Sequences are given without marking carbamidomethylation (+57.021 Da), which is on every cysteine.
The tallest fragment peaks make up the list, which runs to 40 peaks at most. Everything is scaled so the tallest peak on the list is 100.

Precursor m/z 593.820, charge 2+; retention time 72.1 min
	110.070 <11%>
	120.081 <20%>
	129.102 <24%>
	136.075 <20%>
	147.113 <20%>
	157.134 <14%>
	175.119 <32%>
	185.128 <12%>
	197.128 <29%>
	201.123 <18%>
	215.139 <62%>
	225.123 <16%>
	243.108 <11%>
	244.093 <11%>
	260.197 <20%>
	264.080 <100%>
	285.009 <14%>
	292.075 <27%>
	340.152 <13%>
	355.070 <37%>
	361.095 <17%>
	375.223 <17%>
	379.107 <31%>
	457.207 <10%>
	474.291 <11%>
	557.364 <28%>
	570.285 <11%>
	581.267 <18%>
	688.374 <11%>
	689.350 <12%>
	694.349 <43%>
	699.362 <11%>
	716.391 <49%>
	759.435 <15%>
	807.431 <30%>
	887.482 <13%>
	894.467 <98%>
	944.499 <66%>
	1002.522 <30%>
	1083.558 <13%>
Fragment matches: 147.11 y1 | 260.20 y2 | 375.22 y3 | 474.29 y4 | 716.39 y6 | 944.50 y8 | 129.10 y1-H2O | 699.36 y6-NH3 | 225.12 b2-H2O | 340.15 b3-H2O | 215.14 a2
Shortlist:
#1 EIDLNQVDLK	99%
Bonds covered: 6 of 9 | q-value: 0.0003 | From protein: Mesencephalic astrocyte-derived neurotrophic factor homolog (g.10244, A0A1B6GB35) | Residues: 124-133 | Observed mass: 1185.625 Da

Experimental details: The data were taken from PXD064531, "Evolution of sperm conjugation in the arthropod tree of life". Experimental condition: organism: Cuerna striata; material: spermatostyles (pooled from several males); extract: SDS-PAGE gel slice, in-gel tryptic digest; fraction: gel slice 3. Digest: trypsin. MS used: Orbitrap Fusion Lumos.